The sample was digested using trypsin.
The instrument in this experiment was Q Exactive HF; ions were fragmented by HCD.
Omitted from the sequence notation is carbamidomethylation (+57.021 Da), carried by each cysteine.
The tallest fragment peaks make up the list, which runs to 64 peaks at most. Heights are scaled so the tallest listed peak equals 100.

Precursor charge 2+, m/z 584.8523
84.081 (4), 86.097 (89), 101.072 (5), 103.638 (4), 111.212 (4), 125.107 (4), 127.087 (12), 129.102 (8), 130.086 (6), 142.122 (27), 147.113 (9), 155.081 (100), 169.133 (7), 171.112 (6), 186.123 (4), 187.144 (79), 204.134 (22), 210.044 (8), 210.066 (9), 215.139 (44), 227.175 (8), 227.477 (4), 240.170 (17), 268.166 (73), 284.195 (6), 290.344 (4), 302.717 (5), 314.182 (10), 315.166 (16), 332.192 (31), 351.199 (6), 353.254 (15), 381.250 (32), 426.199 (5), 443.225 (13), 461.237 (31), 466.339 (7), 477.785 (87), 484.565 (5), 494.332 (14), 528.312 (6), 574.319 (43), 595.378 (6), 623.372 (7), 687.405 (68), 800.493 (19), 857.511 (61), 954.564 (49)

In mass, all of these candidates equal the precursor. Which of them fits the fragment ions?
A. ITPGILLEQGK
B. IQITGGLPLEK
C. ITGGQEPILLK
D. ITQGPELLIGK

ITPGILLEQGK, labeled A. The matched b and y ions number 13 for A, 2 for B, 5 for C and 6 for D.

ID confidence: confident
Ion assignments: 84.08 (immonium K-17); 86.10 (immonium L/I); 101.07 (immonium Q); 127.09 (internal PG-28); 129.10 (y(1)-18); 130.09 (y(1)-17); 147.11 (y(1)); 155.08 (internal PG); 171.11 (internal GI); 186.12 (y(2)-18); 187.14 (a(2)); 204.13 (y(2)); 215.14 (b(2)); 227.18 (internal IL); 268.17 (internal PGI); 284.20 (a(3)); 314.18 (y(3)-18); 315.17 (y(3)-17); 332.19 (y(3)); 351.20 (b(4)-18); 381.25 (internal PGIL); 443.23 (y(4)-18); 461.24 (y(4)); 477.79 (y(9)^2); 494.33 (internal PGILL); 528.31 (y(10)^2); 574.32 (y(5)); 595.38 (b(6)); 687.41 (y(6)); 800.49 (y(7)); 857.51 (y(8)); 954.56 (y(9))